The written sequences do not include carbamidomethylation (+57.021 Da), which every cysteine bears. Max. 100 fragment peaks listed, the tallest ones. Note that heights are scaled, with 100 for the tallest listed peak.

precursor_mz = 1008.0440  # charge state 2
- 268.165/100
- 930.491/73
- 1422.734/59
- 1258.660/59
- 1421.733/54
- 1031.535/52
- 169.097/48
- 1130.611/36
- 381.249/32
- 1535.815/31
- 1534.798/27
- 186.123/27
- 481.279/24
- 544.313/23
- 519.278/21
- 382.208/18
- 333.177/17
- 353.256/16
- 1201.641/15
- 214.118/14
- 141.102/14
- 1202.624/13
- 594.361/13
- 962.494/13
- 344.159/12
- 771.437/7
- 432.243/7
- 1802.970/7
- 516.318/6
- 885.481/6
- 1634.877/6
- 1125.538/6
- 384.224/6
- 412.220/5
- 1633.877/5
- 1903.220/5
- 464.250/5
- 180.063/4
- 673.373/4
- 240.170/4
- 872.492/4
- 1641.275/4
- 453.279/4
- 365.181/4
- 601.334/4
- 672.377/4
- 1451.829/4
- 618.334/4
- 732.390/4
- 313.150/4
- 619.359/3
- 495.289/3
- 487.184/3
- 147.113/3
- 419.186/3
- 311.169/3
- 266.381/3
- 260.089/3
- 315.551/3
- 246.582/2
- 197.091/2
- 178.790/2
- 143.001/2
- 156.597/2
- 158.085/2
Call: NVPAVIYGAVTPTNVSVGEK (very strong, 99%)
PTMs: none; Molecular formula: C90H147N23O29; Calculated monoisotopic mass: 2014.0735 Da; Explained intensity: 81%; Bonds covered: 15 of 19; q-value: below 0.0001; Protein's organism: Bdellovibrio bacteriovorus; Order taken from the database: N1-V2, P12-T13, N14-V15, G18-E19
Fragment matches: 268.165: int. VPA, 930.491: y9, 1422.734: y14 13C, 1258.660: y13, 1421.733: y14, 1031.535: y10, 169.097: int. PA, 1130.611: y11, 381.249: int. PAVI, 1534.798: y15, 186.123: a2, 481.279: b5, 544.313: int. PAVIY, 519.278: y5, 382.208: b4, 333.177: y3, 1201.641: y12, 214.118: b2, 141.102: int. PA-CO, 594.361: b6, 432.243: y4, 885.481: b9, 1634.877: y16 13C, 412.220: int. PTNV, 1633.877: y16, 464.250: b5-NH3, 453.279: a5, 365.181: b4-NH3, 601.334: y12^2, 732.390: y7, 313.150: int. PTN, 147.113: y1, 311.169: b3, 197.091: b2-NH3

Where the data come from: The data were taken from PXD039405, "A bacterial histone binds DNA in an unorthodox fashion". Recorded for this sample: organism: Bdellovibrio bacteriovorus; material: cells; extract: whole cell extract; method: Q Exactive, HCD, 120 min gradient. For digestion, trypsin was used. The peptide ions were fragmented by HCD.